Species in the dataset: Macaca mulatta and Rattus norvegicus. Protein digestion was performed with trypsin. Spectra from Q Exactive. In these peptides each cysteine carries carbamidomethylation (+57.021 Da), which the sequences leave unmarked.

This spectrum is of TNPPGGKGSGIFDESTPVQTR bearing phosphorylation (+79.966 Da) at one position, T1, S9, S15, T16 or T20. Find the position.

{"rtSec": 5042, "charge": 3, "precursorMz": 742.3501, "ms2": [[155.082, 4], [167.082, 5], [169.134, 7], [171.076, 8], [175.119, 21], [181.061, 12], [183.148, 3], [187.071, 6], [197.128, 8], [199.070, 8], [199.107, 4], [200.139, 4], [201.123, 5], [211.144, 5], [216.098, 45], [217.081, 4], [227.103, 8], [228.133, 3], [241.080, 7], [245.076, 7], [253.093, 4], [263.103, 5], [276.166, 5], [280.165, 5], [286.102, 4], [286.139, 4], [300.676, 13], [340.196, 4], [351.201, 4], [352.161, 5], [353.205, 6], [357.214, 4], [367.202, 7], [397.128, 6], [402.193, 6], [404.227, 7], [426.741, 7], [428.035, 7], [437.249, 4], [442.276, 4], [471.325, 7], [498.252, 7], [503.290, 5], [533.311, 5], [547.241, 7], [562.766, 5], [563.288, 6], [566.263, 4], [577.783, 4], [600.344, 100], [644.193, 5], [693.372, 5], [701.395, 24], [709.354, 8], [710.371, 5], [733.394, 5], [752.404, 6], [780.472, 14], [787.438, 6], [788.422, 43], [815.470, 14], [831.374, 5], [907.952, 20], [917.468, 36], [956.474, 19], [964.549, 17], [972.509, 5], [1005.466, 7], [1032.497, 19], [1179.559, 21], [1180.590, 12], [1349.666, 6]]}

Site: S9. Peptide: TNPPGGKGS[Phospho]GIFDESTPVQTR. A fit to y7 at 788.422, y8 at 917.468 and y10 at 1179.559 is obtained with S9 and not with S15. Looking at y6 at 701.395, y7 at 788.422 and y8 at 917.468, the match is with S9, not with T16. A modification at S9 accounts for b2 at 216.098, b8 at 709.354 and y19^2+ at 1005.466, whereas one at T1 does not.

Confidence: 90%
Matched peaks: 175.119 = y1 | 276.166 = y2 | 404.227 = y3 | 503.290 = y4 | 600.344 = y5 | 300.676 = y5^2+ | 701.395 = y6 | 351.201 = y6^2+ | 788.422 = y7 | 917.468 = y8 | 1032.497 = y9 | 1179.559 = y10 | 1349.666 = y12 | 1005.466 = y19^2+ | 216.098 = b2 | 709.354 = b8 | 907.952 = y18-H3PO4^2+ | 956.474 = y19-H3PO4^2+ | 199.070 = b2-NH3 | 155.082 = internal PG | 169.134 = internal PV-CO | 197.128 = internal PV | 199.107 = internal TP | 200.139 = internal VQ-CO | 217.081 = internal ES | 228.133 = internal VQ | 245.076 = internal DE | 263.103 = internal FD | 286.139 = internal STP | 340.196 = internal PGGK | 437.249 = internal PPGGK